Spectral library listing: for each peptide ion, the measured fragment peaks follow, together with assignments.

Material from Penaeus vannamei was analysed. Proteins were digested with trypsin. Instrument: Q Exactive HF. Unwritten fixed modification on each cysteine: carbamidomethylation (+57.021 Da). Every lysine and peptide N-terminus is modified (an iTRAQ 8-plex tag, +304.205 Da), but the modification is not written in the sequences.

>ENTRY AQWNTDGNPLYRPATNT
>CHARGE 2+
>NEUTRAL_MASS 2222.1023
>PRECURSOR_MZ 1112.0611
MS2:
    136.076 -> 9 imm(Y)
    141.093 -> 25
    143.101 -> 12
    143.110 -> 6
    145.099 -> 18
    147.110 -> 27
    149.117 -> 7
    159.104 -> 9
    163.111 -> 7
    175.119 -> 21
    201.183 -> 28
    203.183 -> 26
    205.190 -> 6
    219.192 -> 15
    221.194 -> 15
    255.145 -> 17
    272.171 -> 100
    304.224 -> 13
    305.206 -> 24
    348.253 -> 7 a1
    376.247 -> 68 b1
    383.205 -> 6
    401.213 -> 26
    405.269 -> 9
    418.291 -> 16
    420.233 -> 6
    433.265 -> 83
    476.313 -> 10 a2
    503.240 -> 9 y5
    504.306 -> 39 b2
    513.278 -> 8
    535.261 -> 19
    546.350 -> 15
    603.275 -> 6
    634.327 -> 11
    659.346 -> 8 y6
    662.395 -> 10 a3
    675.391 -> 13
    690.386 -> 6 b3
    797.391 -> 9
    804.430 -> 10 b4
    822.412 -> 6 y7
    880.433 -> 10
    898.439 -> 6
    918.484 -> 10
    1020.504 -> 13 b6
    1032.549 -> 17 y9
    1081.552 -> 6
    1094.570 -> 9
    1103.534 -> 13 precursor-NH3^2
    1104.021 -> 10
    1191.570 -> 8 b8
    1203.612 -> 41 y11
    1304.558 -> 7
    1318.648 -> 6 y12
    1533.740 -> 8 y14
    1534.706 -> 8
    1548.642 -> 7
    1719.803 -> 8 y15
    1789.745 -> 8
    1900.844 -> 8
    1901.824 -> 7
    1917.867 -> 6
    1918.891 -> 20
//
Reliability: 99%

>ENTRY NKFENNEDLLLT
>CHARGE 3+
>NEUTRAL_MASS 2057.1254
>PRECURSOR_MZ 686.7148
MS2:
    102.055 -> 6 y1-H2O
    110.071 -> 11
    136.076 -> 23
    141.093 -> 6
    143.099 -> 8
    145.099 -> 11
    145.110 -> 4
    147.110 -> 6
    155.081 -> 6
    157.097 -> 3
    158.081 -> 5
    159.091 -> 6
    159.104 -> 3
    160.087 -> 6
    161.110 -> 3
    163.097 -> 6
    163.111 -> 6
    175.119 -> 7
    182.081 -> 5
    183.149 -> 3
    199.179 -> 3
    201.182 -> 21
    203.183 -> 7
    205.190 -> 5
    215.139 -> 11 y2-H2O
    219.192 -> 24
    221.194 -> 7
    223.200 -> 5
    227.175 -> 3
    233.149 -> 11 y2
    253.078 -> 5
    305.209 -> 11 cleaved tag
    318.145 -> 3
    323.220 -> 4
    361.026 -> 4
    418.293 -> 4
    419.251 -> 5 b1
    420.237 -> 7
    426.278 -> 7 b2^2
    444.195 -> 5
    451.314 -> 17
    461.305 -> 3
    466.212 -> 15
    499.218 -> 5
    499.812 -> 7 b3^2
    552.361 -> 3
    557.293 -> 3
    564.330 -> 9 b4^2
    564.839 -> 3
    621.354 -> 6 b5^2
    678.376 -> 6 b6^2
    742.898 -> 7 b7^2
    778.356 -> 3
    791.403 -> 6 b8-H2O^2
    791.902 -> 9 b8-NH3^2
    799.914 -> 13
    800.412 -> 100 b8^2
    842.957 -> 6
    848.946 -> 4
    856.442 -> 4
    856.954 -> 26 b9^2
    913.497 -> 4 b10^2
    918.403 -> 3
    1295.623 -> 4
//
Reliability: 99%

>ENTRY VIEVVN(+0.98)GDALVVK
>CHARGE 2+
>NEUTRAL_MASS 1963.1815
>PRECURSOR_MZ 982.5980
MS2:
    110.071 -> 34
    136.076 -> 25
    139.086 -> 11
    141.093 -> 28
    143.099 -> 22
    143.110 -> 8
    145.099 -> 33
    145.110 -> 9
    147.110 -> 27
    149.116 -> 11
    159.104 -> 11
    163.111 -> 13
    173.092 -> 27
    175.119 -> 17
    186.124 -> 9
    201.182 -> 55
    203.183 -> 32
    205.190 -> 9
    212.103 -> 12
    216.097 -> 9
    219.193 -> 42
    221.194 -> 28
    223.201 -> 11
    253.078 -> 10
    305.208 -> 47
    321.200 -> 15
    323.216 -> 9
    325.186 -> 11
    376.284 -> 10 a1
    390.295 -> 11
    404.278 -> 86 b1
    418.240 -> 53
    418.292 -> 71
    439.774 -> 10
    451.315 -> 59 y1
    517.364 -> 27 b2
    532.316 -> 11
    533.317 -> 100
    550.386 -> 24 y2
    587.826 -> 27
    590.339 -> 50
    636.358 -> 8
    646.407 -> 39 b3
    649.452 -> 10 y3
    675.428 -> 33
    702.422 -> 12
    703.423 -> 86
    745.474 -> 30 b4
    783.474 -> 11
    802.492 -> 61
    833.577 -> 11 y5
    844.541 -> 27 b5
    896.556 -> 18
    959.569 -> 16 b6
    965.554 -> 11
    988.421 -> 20
    1005.624 -> 15 y7
    1059.613 -> 12
    1111.657 -> 11
    1120.651 -> 17 y8
    1174.644 -> 42
    1219.717 -> 8 y9
    1287.733 -> 15
    1659.996 -> 9
//
Reliability: 99%